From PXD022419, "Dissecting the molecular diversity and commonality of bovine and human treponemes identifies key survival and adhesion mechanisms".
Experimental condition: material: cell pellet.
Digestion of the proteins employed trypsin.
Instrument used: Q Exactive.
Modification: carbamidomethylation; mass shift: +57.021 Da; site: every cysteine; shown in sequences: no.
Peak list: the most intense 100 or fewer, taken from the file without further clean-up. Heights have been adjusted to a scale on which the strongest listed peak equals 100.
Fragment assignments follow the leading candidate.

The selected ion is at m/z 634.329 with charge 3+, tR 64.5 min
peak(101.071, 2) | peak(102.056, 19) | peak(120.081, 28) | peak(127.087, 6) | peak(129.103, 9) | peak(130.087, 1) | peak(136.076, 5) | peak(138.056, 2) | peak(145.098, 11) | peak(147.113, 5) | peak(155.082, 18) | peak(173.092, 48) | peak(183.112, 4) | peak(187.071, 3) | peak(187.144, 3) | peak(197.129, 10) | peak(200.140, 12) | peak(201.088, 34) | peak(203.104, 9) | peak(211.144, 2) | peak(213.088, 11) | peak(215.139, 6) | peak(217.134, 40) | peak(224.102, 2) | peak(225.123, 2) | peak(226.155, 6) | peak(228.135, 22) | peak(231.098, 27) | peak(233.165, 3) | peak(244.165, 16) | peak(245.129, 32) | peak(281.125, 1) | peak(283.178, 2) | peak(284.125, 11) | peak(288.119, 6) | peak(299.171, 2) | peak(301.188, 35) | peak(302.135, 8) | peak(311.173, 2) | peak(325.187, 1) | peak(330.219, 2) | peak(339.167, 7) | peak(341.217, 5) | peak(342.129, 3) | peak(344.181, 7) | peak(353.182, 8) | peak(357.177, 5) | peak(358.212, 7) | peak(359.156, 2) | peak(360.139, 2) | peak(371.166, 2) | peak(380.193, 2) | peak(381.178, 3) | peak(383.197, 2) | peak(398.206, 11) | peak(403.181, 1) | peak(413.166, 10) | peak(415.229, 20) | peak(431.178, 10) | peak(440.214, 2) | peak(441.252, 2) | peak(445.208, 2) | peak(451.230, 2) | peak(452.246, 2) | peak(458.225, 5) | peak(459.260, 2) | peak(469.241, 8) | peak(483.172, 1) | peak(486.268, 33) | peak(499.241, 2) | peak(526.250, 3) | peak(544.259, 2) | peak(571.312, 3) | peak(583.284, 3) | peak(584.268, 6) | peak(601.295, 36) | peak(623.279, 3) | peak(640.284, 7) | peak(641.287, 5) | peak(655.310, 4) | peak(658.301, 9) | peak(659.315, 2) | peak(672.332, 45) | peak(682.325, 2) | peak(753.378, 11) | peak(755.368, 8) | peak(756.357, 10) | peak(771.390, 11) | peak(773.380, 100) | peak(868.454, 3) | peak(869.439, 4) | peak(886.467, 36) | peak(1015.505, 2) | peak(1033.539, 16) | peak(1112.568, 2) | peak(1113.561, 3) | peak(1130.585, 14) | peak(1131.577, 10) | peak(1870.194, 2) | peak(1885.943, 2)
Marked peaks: E immonium = 102.056; F immonium = 120.081; internal GP-CO = 127.087; y(1)-H2O = 129.103; y(1)-NH3 = 130.087; y(1) = 147.113; internal GP = 155.082; a(2) = 173.092; internal AD = 187.071; internal IT-CO = 187.144; internal IT-H2O = 197.129; internal IN-CO = 200.140; b(2) = 201.088; internal ET-CO = 203.104; internal LP = 211.144; internal ET-H2O = 213.088; internal IT = 215.139; internal PF-CO = 217.134; y(2)-H2O = 226.155; internal IN = 228.135; internal ET = 231.098; y(2) = 244.165; internal PF = 245.129; y(3)-H2O = 283.178; b(3)-H2O = 284.125; internal TAD = 288.119; y(3) = 301.188; b(3) = 302.135; internal NLP = 325.187; internal EIN-H2O = 339.167; internal INL = 341.217; internal ETE-H2O = 342.129; internal TEI = 344.181; internal EIN = 357.177; internal LPF = 358.212; internal TADA = 359.156; internal ETE = 360.139; y(4)-NH3 = 398.206; a(4) = 403.181; b(4)-H2O = 413.166; y(4) = 415.229; b(4) = 431.178; internal TEIN = 458.225; internal PFIT = 459.260; y(5)-NH3 = 469.241; y(5) = 486.268; b(5)-H2O = 526.250; b(5) = 544.259; y(6)-H2O = 583.284; y(6)-NH3 = 584.268; y(6) = 601.295; y(7)-NH3 = 655.310; b(6) = 658.301; y(7) = 672.332; b(7)-H2O = 753.378; y(8)-H2O = 755.368; y(8)-NH3 = 756.357; b(7) = 771.390; y(8) = 773.380; y(9)-NH3 = 869.439; y(9) = 886.467; b(9) = 1015.505; y(10) = 1033.539; y(11)-H2O = 1112.568; y(11)-NH3 = 1113.561; y(11) = 1130.585
Proposed sequence: AETEINLPFITADANGPK [secure, 99%]
Share of listed intensity explained: 89% | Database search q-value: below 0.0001 | From protein: Chaperone protein DnaK (dnaK, A0AA87TFF2) | Neutral mass: 1899.965 Da